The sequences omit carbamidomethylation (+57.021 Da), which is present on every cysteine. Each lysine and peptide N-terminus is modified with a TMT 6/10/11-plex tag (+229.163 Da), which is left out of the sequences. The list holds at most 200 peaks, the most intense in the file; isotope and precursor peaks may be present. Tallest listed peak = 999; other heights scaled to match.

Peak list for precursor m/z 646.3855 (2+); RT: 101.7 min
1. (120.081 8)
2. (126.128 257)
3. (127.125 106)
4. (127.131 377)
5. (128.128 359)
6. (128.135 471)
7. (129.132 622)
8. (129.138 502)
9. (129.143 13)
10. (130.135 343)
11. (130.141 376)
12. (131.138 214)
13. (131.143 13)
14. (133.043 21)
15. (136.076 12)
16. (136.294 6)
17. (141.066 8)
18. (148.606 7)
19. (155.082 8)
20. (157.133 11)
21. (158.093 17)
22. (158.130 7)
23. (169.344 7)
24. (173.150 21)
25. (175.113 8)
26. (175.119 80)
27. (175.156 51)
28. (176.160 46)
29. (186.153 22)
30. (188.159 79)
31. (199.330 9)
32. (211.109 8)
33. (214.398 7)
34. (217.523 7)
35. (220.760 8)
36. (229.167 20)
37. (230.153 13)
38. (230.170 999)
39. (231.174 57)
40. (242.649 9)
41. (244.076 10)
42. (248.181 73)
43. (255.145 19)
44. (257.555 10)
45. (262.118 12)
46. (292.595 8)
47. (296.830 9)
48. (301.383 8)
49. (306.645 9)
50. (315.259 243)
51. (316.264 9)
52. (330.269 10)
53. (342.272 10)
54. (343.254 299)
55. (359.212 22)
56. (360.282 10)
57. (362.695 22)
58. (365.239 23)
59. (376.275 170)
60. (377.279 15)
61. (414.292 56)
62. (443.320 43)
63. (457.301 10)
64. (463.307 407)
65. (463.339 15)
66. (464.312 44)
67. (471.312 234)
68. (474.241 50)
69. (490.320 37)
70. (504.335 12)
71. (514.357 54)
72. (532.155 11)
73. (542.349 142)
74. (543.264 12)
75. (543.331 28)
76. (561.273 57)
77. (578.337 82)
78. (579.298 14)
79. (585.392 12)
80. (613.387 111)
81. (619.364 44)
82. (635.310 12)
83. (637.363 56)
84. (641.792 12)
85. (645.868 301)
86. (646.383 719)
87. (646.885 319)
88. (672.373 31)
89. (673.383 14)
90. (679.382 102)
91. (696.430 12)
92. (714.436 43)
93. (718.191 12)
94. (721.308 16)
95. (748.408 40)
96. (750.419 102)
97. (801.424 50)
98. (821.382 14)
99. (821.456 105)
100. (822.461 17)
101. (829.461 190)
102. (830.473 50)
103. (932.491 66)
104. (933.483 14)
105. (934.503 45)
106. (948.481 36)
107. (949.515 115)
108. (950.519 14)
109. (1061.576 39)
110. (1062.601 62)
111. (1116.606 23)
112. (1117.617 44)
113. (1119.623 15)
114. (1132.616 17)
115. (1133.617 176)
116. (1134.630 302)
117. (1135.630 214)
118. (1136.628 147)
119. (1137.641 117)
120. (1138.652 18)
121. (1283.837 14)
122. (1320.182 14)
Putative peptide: IQAATDSK
Confidence: 99%
Elemental formula: C50[13C]8H100N12[15N]2O18 | Mass error: +1.2 ppm | Share of listed intensity explained: 74% | Cleavages seen: 7 of 7 | From protein: Cell surface hyaluronidase CEMIP2 (CEMIP2, Q9UHN6) | Organism: Homo sapiens
Fragment matches: 126.128 is tag reporter, 127.125 is tag reporter, 127.131 is tag reporter, 128.128 is tag reporter, 128.135 is tag reporter, 129.132 is tag reporter, 129.138 is tag reporter, 129.143 is tag reporter, 130.135 is tag reporter, 130.141 is tag reporter, 131.138 is tag reporter, 131.143 is tag reporter, 230.170 is whole tag, 231.174 is whole tag 13C, 315.259 is a1, 316.264 is a1 13C, 343.254 is b1, 376.275 is y1, 377.279 is y1 13C, 443.320 is a2, 463.307 is y2, 464.312 is y2 13C, 471.312 is b2, 514.357 is a3, 542.349 is b3, 578.337 is y3, 585.392 is a4, 613.387 is b4, 646.383 is precursor^2, 646.885 is precursor^2 13C, 679.382 is y4, 696.430 is b5-H2O, 714.436 is b5, 750.419 is y5, 821.456 is y6, 822.461 is y6 13C, 829.461 is b6, 932.491 is y7-NH3, 949.515 is y7, 950.519 is y7 13C
Probable second peptide in the scan: LAEEENK/2 at m/z 645.87, with 414.292 is b2, 490.320 is y2, 543.331 is b3, 619.364 is y3, 672.373 is b4, 748.408 is y4, 801.424 is b5, 948.481 is y6

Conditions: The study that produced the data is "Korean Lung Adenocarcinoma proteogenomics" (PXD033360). The sample is from Homo sapiens. Conditions of this sample: material: lung tissue; clinical group: never-smoker lung adenocarcinoma without EGFR or ALK alteration; extract: tryptic peptides, high-pH reversed-phase fraction, global proteome; fraction: 21. The protein sample was treated with trypsin for digestion. Spectra were acquired by HCD fragmentation; the instrument was Q Exactive.